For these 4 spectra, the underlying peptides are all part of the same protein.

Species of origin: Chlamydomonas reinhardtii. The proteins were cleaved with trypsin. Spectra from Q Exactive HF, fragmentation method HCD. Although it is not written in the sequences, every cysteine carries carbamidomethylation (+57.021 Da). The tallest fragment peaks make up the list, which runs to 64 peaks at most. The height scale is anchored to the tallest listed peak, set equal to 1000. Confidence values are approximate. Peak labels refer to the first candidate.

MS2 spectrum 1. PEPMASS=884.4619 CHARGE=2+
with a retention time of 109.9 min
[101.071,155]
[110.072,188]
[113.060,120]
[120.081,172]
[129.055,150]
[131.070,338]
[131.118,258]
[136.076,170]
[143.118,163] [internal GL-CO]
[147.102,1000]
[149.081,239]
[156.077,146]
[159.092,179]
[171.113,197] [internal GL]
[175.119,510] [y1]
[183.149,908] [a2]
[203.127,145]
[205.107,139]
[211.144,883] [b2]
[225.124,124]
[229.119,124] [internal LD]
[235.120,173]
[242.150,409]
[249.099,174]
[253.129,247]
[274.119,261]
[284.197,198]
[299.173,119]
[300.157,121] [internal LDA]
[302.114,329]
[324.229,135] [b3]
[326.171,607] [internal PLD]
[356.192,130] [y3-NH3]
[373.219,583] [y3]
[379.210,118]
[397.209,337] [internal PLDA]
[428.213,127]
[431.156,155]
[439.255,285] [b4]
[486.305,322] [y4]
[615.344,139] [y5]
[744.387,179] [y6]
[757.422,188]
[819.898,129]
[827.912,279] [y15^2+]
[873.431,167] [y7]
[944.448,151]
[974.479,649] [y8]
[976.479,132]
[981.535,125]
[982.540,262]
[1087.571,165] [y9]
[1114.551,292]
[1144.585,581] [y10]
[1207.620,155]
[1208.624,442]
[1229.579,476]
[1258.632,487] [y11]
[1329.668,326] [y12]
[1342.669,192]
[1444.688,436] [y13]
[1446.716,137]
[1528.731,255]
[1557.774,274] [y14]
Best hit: LPLDANGLTEEELPTR, firm, 99%

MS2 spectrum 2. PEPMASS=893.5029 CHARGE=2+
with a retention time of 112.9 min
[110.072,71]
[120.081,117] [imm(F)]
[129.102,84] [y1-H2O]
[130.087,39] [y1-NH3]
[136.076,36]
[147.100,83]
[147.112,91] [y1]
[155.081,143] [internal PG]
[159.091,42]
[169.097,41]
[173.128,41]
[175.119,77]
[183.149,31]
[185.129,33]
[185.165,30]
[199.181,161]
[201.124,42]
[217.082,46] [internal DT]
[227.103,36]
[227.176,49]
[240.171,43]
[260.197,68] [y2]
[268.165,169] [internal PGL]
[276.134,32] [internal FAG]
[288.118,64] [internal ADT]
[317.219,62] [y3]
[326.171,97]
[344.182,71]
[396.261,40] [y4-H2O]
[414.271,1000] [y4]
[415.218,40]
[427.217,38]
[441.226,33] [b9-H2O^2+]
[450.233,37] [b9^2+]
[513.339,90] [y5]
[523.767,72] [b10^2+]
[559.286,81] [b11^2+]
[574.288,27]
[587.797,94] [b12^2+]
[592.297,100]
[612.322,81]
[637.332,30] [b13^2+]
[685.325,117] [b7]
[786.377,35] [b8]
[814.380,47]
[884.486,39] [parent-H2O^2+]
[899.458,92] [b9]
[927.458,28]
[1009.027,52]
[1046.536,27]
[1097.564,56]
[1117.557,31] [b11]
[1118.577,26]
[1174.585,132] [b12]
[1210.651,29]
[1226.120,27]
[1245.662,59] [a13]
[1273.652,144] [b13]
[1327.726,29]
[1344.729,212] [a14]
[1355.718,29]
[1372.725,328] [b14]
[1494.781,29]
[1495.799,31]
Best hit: RPSSAADTIFAGVVPGLK, firm, 99%

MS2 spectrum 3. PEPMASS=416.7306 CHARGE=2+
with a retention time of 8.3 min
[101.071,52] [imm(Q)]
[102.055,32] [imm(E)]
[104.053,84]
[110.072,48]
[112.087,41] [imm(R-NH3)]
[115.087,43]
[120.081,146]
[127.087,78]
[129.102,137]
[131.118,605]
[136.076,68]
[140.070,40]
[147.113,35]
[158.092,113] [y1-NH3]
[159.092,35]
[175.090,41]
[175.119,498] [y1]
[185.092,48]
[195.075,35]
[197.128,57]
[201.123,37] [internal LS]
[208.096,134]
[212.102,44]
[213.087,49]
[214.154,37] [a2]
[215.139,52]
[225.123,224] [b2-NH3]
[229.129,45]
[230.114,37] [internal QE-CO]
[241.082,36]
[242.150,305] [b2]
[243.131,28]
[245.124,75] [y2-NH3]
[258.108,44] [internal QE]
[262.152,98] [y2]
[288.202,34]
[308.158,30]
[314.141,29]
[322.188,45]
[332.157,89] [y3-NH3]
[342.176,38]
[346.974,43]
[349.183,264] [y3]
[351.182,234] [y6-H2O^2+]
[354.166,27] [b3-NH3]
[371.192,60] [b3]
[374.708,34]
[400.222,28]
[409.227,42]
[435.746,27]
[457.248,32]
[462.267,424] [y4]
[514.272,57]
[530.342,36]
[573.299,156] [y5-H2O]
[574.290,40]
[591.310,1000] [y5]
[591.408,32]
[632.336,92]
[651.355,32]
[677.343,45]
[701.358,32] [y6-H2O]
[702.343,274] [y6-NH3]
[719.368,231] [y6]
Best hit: LQELSSR, firm, 99%

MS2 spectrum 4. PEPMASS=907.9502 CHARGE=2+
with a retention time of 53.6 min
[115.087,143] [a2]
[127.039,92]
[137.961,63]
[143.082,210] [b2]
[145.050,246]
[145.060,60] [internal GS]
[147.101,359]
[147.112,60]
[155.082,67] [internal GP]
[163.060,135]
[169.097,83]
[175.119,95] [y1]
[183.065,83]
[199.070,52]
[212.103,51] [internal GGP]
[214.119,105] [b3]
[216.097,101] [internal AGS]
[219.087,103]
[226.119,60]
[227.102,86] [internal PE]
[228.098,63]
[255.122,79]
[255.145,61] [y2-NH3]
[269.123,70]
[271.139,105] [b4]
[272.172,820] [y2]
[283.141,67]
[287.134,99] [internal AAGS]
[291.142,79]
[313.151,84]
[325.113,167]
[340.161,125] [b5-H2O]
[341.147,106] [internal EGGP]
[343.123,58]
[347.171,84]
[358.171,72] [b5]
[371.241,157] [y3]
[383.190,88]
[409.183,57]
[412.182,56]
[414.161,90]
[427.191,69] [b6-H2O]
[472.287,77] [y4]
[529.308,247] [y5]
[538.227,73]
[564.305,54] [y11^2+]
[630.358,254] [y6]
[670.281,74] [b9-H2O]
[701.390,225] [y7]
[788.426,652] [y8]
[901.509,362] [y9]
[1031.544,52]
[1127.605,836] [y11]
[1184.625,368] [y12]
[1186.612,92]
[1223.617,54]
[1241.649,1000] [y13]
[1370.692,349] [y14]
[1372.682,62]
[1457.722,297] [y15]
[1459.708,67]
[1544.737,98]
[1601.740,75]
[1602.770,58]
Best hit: AAAGSSEGGPELSATGTVPR, firm, 99%

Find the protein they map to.
Uncharacterized protein (CHLRE_14g624900v5, A8IUF4).

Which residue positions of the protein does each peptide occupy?
LQELSSR (356-362), RPSSAADTIFAGVVPGLK (407-424), AAAGSSEGGPELSATGTVPR (670-689), LPLDANGLTEEELPTR (698-713).

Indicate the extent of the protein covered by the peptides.
The covered part amounts to 61 of 794 residues (8%).